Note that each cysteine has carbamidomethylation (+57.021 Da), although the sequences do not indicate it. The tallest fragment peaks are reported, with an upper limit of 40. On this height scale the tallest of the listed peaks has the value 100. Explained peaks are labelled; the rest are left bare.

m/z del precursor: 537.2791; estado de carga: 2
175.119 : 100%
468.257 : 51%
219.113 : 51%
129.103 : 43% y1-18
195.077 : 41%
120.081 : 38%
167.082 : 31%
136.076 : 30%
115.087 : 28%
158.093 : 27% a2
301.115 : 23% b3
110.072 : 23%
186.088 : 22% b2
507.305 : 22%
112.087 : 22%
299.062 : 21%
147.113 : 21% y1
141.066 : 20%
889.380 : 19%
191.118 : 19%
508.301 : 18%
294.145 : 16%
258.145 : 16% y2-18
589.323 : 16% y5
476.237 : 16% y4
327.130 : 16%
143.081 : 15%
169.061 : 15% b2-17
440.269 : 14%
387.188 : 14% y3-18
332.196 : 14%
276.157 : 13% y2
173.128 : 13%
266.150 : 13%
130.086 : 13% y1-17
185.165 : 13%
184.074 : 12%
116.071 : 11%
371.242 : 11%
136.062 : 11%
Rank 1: ANDAILAEEK
Confidence: almost certain
Modifications: none
Elemental formula: C45H76N12O18
Share of listed intensity explained: 26%
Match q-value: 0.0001
Protein match: adenosine kinase (NCU00414, Q7RYP8)
Position in protein: 141-150
Stretches of unproven order: A1-N2, A4-I5, A7-E8

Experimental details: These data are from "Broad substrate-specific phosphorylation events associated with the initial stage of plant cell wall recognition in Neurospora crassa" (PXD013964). The sample was sourced from Neurospora crassa. Digest: trypsin. The experiment used Q Exactive as its mass spectrometer.